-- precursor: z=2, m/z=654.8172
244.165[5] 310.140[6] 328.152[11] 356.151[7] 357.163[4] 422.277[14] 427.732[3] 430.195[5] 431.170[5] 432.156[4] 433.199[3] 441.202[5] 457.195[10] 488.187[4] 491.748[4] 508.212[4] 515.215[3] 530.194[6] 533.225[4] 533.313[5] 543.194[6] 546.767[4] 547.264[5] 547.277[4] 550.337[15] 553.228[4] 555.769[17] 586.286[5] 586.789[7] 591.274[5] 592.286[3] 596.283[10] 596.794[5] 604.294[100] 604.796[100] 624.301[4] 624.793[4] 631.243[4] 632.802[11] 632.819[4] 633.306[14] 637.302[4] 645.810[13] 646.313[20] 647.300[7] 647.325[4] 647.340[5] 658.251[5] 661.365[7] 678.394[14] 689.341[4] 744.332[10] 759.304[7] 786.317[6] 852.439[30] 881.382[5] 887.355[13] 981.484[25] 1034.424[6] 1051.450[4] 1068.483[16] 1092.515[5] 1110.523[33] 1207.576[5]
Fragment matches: [(422.277, "y3"), (550.337, "y4"), (678.394, "y5"), (852.439, "y6"), (981.484, "y7"), (1110.523, "y8"), (555.769, "y8++"), (1207.576, "y9"), (604.294, "y9++"), (328.152, "b3"), (457.195, "b4"), (631.243, "b5"), (759.304, "b6"), (887.355, "b7"), (1034.424, "b8"), (533.313, "y4-NH3"), (661.365, "y5-NH3"), (1092.515, "y8-H2O"), (546.767, "y8-H2O++"), (310.140, "b3-H2O"), (645.810, "prec-H2O++"), (646.313, "prec-NH3++"), (431.170, "int C(+71.04)QQ"), (432.156, "int EC(+71.04)Q"), (530.194, "int PEEC(+71.04)"), (658.251, "int PEEC(+71.04)Q"), (547.264, "y8-H2O++ iso1"), (604.796, "y9++ iso1")]
ID: TPEEC(+71.04)QQFKK
Certainty: very high, 99%
Elemental formula: C56H89N15O19S | Error: +1.4 ppm | Explained intensity: 71% | Bonds covered: 8 of 9 | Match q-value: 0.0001 | Protein match: Septin-7 (SEPTIN7, Q16181) | Neutral mass: 1307.620 Da | Peptide ends: one end was not made by the enzyme

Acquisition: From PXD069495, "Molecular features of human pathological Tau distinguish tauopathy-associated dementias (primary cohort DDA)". The biological source of the sample is Homo sapiens. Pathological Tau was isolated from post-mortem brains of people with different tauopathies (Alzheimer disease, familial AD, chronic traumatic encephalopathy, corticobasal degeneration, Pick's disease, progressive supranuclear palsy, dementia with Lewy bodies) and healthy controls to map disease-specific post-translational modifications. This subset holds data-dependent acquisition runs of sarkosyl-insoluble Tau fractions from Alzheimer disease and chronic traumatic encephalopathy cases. Sample conditions: material: cerebral cortex; clinical group: Alzheimer disease; extract: sarkosyl-insoluble fraction. The protease here was trypsin. The instrument was timsTOF Pro.